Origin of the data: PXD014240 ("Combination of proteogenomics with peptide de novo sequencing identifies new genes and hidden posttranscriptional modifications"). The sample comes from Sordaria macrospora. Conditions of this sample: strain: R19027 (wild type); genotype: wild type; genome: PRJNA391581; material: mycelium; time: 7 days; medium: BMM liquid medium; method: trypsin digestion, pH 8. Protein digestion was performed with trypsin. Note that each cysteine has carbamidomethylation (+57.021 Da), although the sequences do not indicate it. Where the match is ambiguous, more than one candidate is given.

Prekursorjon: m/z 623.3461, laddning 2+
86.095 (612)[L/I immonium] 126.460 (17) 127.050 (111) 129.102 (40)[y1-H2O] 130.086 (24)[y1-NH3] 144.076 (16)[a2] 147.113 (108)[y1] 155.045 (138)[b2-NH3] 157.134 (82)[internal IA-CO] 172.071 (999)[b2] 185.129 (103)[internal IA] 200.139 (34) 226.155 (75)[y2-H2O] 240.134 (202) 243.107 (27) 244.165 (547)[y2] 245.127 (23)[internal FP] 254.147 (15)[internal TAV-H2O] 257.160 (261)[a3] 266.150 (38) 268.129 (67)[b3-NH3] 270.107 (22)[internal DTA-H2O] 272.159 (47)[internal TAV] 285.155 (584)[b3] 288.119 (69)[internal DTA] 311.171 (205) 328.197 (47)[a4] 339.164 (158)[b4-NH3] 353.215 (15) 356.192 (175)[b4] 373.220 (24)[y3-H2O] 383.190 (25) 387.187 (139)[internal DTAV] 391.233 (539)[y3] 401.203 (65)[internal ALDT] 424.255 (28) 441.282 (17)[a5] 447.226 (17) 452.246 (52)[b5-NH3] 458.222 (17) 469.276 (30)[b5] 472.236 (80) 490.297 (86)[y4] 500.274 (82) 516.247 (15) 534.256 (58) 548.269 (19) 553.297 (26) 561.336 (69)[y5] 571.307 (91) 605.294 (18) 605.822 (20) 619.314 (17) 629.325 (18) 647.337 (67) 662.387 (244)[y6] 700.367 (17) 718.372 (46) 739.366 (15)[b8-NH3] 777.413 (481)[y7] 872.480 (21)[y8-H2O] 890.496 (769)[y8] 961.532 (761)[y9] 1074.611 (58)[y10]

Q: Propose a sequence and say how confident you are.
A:
1. GNIALDTAVFPK | very high

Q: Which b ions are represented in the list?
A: b2, b3, b4 and b5.

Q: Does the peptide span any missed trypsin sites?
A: No missed cleavages.

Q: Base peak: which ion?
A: The ion observed at m/z 172.071 is b2. It represents the first 2 residues (GN), charge 1+.

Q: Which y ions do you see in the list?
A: y1, y2, y3, y4, y5, y6, y7, y8, y9 and y10.